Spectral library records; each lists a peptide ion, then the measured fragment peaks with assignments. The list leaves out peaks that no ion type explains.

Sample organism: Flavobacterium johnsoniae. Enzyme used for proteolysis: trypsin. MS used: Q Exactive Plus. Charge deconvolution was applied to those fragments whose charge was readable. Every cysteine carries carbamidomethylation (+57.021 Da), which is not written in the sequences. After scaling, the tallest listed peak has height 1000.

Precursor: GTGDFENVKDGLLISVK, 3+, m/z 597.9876
246.1810; I=29 [y2]
277.1193; I=13 [FE internal]
320.1237; I=15 [GDF internal]
333.2116; I=27 [y3]
446.2981; I=22 [y4]
559.3823; I=34 [y5]
591.9866; I=82 [precursor-H2O(3+)]
593.3666; I=30 [y11(2+)]
729.4858; I=16 [y7]
844.5089; I=38 [y8]
972.6100; I=53 [y9]
1296.7455; I=32 [y12-H2O]
1314.7695; I=152 [y12]
1461.8326; I=263 [y13]
1576.8538; I=136 [y14]
1633.8781; I=1000 [y15]
Confidence: high, 99%

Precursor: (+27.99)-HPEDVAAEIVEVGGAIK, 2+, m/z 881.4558
129.1018; I=321 [y1-H2O]
147.1129; I=335 [y1]
166.0612; I=903 [b1]
342.1295; I=858 [PED internal]
445.2747; I=324 [y5]
507.1867; I=963 [b4]
606.2525; I=1000 [b5]
673.3947; I=504 [y7]
677.2828; I=371 [b6]
1085.6150; I=775 [y11]
1156.6602; I=819 [y12]
1370.7498; I=373 [y14]
Confidence: fairly high, 90%